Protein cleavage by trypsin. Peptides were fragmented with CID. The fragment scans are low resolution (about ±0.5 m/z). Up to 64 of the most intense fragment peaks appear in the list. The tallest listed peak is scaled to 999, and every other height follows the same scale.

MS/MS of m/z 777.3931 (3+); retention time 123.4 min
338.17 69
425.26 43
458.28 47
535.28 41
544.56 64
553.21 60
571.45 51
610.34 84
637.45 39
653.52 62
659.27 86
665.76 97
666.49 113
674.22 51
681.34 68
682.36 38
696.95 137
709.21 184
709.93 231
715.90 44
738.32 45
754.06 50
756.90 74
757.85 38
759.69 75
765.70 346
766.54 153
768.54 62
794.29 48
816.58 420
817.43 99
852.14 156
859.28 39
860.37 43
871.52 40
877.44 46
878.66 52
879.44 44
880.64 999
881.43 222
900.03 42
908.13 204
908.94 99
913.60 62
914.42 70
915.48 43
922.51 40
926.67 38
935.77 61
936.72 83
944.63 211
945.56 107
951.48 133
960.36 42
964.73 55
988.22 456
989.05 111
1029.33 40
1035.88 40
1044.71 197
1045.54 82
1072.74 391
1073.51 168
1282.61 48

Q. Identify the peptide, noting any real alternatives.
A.
- ELLSQGATLSGWYHLCLPEGR | 0.99

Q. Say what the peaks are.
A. 458.28 y4+, 610.34 b6-H2O+, 637.45 y10++, 659.27 y18+++, 665.76 y11++, 674.22 y6+, 681.34 b7-H2O+, 696.95 y19+++, 709.21 y12++, 765.70 y13++, 816.58 y14++, 852.14 y15++, 880.64 y16++ or b16++, 913.60 b9+, 944.63 y17++, 988.22 y18++, 1044.71 y19++

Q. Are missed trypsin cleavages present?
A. Zero missed sites.

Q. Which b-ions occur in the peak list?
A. b9.

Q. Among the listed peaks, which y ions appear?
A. y4, y6, y10, y11, y12, y13, y14, y15, y17, y18 and y19.